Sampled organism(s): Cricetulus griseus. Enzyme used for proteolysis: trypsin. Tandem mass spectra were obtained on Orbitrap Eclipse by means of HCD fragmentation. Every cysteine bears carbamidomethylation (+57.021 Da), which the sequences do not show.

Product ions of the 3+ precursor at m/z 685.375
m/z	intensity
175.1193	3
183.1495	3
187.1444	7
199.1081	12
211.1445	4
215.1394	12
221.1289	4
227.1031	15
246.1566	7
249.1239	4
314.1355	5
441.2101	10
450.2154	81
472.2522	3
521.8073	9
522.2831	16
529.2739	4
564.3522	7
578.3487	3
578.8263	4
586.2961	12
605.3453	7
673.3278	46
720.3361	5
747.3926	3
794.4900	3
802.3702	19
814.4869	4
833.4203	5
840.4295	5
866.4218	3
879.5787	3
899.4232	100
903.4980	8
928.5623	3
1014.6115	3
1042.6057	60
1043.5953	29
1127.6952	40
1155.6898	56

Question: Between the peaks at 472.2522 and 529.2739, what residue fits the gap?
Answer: Peak-to-peak difference 57.0217; matches glycine (G), residue mass 57.0215.

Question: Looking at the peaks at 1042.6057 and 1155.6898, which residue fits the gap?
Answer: The gap comes to 113.0841. The residue that fits is leucine or isoleucine (L/I), residue mass 113.0841.

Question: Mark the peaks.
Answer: 175.12 [y1 +R] | 246.16 [y2 +A] | 472.25 [y4 +PE] | 529.27 [y5 +G] | 586.30 [y6 +G] | 673.33 [y7 +S] | 802.37 [y8 +E] | 899.42 [y9 +P] | 450.22 [y9(2+)] | 903.50 [y18(2+)] | 249.12 [b2 +FT] | 605.35 [b5 +SLR] | 928.56 [b8 +PLL] | 1042.61 [b10 +GG] | 521.81 [b10(2+)] | 1155.69 [b11 +I] | 578.35 [b11(2+)] | 441.21 [y9-H2O(2+)] | 221.13 [a2] | 1014.61 [a10] | 1127.70 [a11] | 183.15 [PL-CO internal] | 199.11 [PE-CO internal] | 211.14 [PL internal] | 227.10 [PE internal] | 314.14 [PES internal]

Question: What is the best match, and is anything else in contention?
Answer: {"FTSLRPLLGGIPESGGPEAR": 0.99}

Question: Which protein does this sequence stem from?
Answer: Nurim (Nrm, G3HQQ1), residues 28 to 47.

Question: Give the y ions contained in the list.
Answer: y1, y2, y4, y5, y6, y7, y8, y9 and y18.